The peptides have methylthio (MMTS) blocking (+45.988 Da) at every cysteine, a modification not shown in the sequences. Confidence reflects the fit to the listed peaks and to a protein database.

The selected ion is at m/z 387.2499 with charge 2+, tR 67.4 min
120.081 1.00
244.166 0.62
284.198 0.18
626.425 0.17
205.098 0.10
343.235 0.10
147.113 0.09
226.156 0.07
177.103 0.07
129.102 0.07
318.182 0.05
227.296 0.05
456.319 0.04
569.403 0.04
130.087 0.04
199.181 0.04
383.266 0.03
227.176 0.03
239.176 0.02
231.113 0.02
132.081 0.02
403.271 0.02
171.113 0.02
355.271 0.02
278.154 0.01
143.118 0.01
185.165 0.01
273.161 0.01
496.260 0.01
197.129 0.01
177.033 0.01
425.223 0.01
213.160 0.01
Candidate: FGLIVPK - very strong, 99%
PTMs: none; Calculated monoisotopic mass: 772.4847 Da; Precursor error: +0.7 ppm; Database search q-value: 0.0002; Stretches of unproven order: none
Ions assigned:
| m/z | ion |
|---|---|
| 120.081 | Imm-F |
| 129.102 | y1-H2O |
| 130.087 | y1-NH3 |
| 143.118 | int. GL-CO |
| 147.113 | y1 |
| 171.113 | int. GL |
| 177.103 | a2 |
| 185.165 | int. IV-CO |
| 197.129 | int. VP |
| 199.181 | int. LI-CO |
| 205.098 | b2 |
| 213.160 | int. IV |
| 226.156 | y2-H2O |
| 227.176 | int. LI |
| 244.166 | y2 |
| 284.198 | int. GLI |
| 318.182 | b3 |
| 343.235 | y3 |
| 383.266 | int. GLIV |
| 456.319 | y4 |
| 569.403 | y5 |
| 626.425 | y6 |

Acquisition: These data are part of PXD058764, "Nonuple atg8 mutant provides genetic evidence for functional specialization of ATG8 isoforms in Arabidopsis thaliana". The origin of the sample is Arabidopsis thaliana. Proteins were subjected to digestion with trypsin. Spectra from Orbitrap Exploris 480, fragmentation method HCD.